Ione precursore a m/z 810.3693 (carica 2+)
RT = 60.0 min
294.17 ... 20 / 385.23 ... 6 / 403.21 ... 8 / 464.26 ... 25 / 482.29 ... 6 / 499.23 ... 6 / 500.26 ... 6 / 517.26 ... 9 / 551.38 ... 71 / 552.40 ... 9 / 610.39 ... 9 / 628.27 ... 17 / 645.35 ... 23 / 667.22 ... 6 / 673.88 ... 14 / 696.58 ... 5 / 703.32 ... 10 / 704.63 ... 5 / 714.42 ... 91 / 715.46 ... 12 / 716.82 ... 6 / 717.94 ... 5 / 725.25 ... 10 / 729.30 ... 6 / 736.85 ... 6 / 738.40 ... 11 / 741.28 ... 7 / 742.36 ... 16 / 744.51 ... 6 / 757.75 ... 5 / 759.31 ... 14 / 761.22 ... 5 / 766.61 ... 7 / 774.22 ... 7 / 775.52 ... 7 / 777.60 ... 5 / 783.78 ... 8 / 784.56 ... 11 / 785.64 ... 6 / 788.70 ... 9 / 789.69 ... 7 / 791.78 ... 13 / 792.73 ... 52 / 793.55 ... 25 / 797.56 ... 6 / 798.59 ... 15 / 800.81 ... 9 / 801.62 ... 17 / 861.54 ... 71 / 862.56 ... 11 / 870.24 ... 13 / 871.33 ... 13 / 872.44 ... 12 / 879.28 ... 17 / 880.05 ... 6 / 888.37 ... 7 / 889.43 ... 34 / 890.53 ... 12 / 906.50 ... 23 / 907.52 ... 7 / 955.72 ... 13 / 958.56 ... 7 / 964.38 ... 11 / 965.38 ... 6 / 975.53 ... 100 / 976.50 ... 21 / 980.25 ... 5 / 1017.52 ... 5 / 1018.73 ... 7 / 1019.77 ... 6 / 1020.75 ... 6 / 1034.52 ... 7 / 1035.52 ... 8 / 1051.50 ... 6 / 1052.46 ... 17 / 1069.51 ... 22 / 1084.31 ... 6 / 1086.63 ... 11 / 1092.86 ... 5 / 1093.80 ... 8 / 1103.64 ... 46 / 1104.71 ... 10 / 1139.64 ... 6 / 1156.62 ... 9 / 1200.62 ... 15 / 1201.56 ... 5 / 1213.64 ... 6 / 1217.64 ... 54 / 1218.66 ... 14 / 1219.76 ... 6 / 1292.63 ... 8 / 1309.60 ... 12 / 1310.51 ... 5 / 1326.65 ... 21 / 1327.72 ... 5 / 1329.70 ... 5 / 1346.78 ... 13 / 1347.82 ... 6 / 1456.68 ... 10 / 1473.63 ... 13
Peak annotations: y8 (975.53), y6 (714.42), y7 (861.54), y5 (551.38), y10 (1217.64), y9 (1103.64), b8-NH3 (889.43), y4 (464.26), b8 (906.50), b6 (645.35), b9 (1069.51), y8 M+1 (976.50), b12 (1326.65), y2 (294.17), prec-H2O^2 (801.62), b6-NH3 (628.27), b9-NH3 (1052.46), b7-NH3 (742.36), y10-NH3 (1200.62), y11^2 (673.88), b7 (759.31), y10 M+1 (1218.66), y11 (1346.78), b13 (1473.63), b8-NH3 M+1 (890.53), b12-NH3 (1309.60), y6 M+1 (715.46), y9-NH3 (1086.63), y7 M+1 (862.56), y12^2 (738.40), y9 M+1 (1104.71), b13-NH3 (1456.68), b5 (517.26), y5 M+1 (552.40), b10 (1156.62), b4 (403.21), b8-H2O (888.37), b7-H2O (741.28), b8 M+1 (907.52), y8-NH3 (958.56), b9-H2O (1051.50), b11 (1213.64), b4-H2O (385.23), b5-NH3 (500.26), y11 M+1 (1347.82), b5-H2O (499.23), y10-NH3 M+1 (1201.56), y11-NH3 (1329.70), b12 M+1 (1327.72), b12-NH3 M+1 (1310.51)
Peptide call: SGEENQNFYSGLFK
Reliability: very high
Other contenders: none found
Modified residues: none; Theoretical neutral mass: 1618.7264 Da; Mass error: -1.4 ppm; Matched intensity: 69%; From protein: ABC-type multidrug transport system, ATPase and permease component (SAMN02745229_01360, A0A1M5XVU9); Position in protein: 204-217; Residues whose order the peaks leave open: S1-G2

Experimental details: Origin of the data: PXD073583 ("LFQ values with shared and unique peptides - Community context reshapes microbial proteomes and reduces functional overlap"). Sample conditions: medium: YCFA medium. Cleaved with trypsin. Tandem mass spectra were obtained by CID. MS2 resolution: low (0.5 m/z tolerance).